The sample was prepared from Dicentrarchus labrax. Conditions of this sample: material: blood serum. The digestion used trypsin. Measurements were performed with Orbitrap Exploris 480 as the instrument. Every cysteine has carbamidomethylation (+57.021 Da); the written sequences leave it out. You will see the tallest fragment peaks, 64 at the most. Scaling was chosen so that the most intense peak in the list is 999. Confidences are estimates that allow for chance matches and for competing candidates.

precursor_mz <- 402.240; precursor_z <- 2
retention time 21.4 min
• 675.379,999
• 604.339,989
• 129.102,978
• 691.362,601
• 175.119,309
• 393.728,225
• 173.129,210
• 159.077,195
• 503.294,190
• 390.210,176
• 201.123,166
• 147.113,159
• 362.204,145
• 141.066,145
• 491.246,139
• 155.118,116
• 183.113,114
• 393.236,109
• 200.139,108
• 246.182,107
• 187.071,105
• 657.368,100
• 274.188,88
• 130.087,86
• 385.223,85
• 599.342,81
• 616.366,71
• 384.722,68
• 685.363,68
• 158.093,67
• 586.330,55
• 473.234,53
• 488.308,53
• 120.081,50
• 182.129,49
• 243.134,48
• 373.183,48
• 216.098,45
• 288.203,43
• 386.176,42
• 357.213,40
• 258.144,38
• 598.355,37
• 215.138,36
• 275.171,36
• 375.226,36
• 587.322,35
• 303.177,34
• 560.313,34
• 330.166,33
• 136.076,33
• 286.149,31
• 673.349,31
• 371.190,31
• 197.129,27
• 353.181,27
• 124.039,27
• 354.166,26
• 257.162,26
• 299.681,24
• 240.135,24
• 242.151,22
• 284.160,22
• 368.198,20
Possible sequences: {"KATLSQR": "high, 99%"}
Mods: none
Calculated mass: 802.4661 Da
Share of listed intensity explained: 50%
Bond coverage: 6 of 6
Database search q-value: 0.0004
Taxon: Dicentrarchus labrax
Peptide ends: one end was not made by the enzyme
Ions assigned: y1-NH3 = 158.09 | internal LS-CO = 173.13 | y1 = 175.12 | b2-H2O = 182.13 | b2-NH3 = 183.11 | internal TL-H2O = 197.13 | b2 = 200.14 | internal LS = 201.12 | internal TL = 215.14 | internal SQ = 216.10 | b5-H2O 2+ = 242.15 | b3-NH3 = 284.16 | y2-NH3 = 286.15 | y2 = 303.18 | y3-NH3 = 373.18 | y3 = 390.21 | p-H2O 2+ = 393.24 | p-NH3 2+ = 393.73 | y4 = 503.29 | y5-H2O = 586.33 | y5 = 604.34 | y6-H2O = 657.37 | y6 = 675.38